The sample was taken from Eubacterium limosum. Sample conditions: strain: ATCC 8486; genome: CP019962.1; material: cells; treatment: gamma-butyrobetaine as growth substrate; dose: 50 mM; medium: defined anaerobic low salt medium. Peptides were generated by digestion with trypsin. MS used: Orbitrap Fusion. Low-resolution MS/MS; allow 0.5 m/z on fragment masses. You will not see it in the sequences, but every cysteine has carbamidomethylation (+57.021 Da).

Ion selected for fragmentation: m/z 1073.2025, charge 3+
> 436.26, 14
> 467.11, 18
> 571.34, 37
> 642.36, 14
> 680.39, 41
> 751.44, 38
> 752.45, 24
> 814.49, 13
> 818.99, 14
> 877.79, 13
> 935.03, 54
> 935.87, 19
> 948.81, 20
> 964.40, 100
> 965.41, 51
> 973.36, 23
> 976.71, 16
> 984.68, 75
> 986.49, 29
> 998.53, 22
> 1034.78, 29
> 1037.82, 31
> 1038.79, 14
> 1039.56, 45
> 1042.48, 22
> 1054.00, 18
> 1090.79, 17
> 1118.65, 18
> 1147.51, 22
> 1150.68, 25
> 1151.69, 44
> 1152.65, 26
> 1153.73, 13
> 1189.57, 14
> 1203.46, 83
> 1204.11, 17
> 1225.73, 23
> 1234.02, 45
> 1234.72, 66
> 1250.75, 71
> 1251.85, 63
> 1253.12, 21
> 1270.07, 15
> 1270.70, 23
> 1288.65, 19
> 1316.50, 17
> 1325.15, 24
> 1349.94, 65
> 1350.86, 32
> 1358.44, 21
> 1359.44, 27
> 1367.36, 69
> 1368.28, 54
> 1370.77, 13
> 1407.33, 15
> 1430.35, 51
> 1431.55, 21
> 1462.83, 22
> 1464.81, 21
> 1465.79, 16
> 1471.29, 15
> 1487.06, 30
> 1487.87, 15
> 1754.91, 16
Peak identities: y3 +FNR 436.26; y5 +DE 680.39; y6 +A 751.44; y8 +NV 964.40; y10 +SV 1150.68; y17^2+ 935.03; y18^2+ +V 984.68; y20^2+ +LV 1090.79; y21^2+ +L 1147.51; y22^2+ +I 1203.46; y25^2+ +PTE 1367.36; b10 1151.69; b11 +V 1250.75; b12 +V 1349.94; b19^2+ 1034.78; b23^2+ 1234.02; b24^2+ +A 1270.07; y25-H2O^2+ 1358.44; b21-H2O^2+ 1118.65; b16^2+ or y16^2+ 877.79; y13 or b13 1464.81; y8 isotope 965.41; b10 isotope 1152.65; b11 isotope 1251.85; b12 isotope 1350.86
Candidates, best first: {"ELLEPTEILLVVDGMTGQESVNVADEFNR": "very strong, 99%"}
Mods: none
Elemental formula: C139H225N35O50S
Calculated monoisotopic mass: 3216.5860 Da
Precursor mass error: -0.1 ppm
Intensity explained: 54%
Cleavages seen: 12 of 28
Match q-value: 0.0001
Observed mass: 3216.586 Da
Residues whose order the peaks leave open: E1-E4, P5-E7, D13-E19, S20-V21, N22-V23, D25-E26, F27-R29